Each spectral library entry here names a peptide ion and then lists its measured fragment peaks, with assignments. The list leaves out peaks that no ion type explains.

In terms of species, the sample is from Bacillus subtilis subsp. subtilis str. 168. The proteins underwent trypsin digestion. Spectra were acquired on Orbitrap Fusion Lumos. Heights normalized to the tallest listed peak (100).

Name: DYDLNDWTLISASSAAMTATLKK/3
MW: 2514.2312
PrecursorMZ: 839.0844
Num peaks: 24
201.123 15 int. IS
229.118 13 int. DL
251.102 100 a2
279.097 48 b2
394.124 72 b3
479.213 8 a4
507.208 16 b4
633.840 8 y13^2
690.381 9 y14^2
690.883 11 y14^2 M+1
797.447 27 y16^2
833.080 8 prec-H2O^3
833.412 15 prec-NH3^3
863.500 8 y8
890.487 26 y17^2
948.000 33 y18^2
1005.022 63 y19^2
1061.564 32 y20^2
1062.065 47 y20^2 M+1
1108.603 22 y11
1119.076 57 y21^2
1179.643 12 y12
1266.671 40 y13
1379.758 15 y14
Reliability: almost certain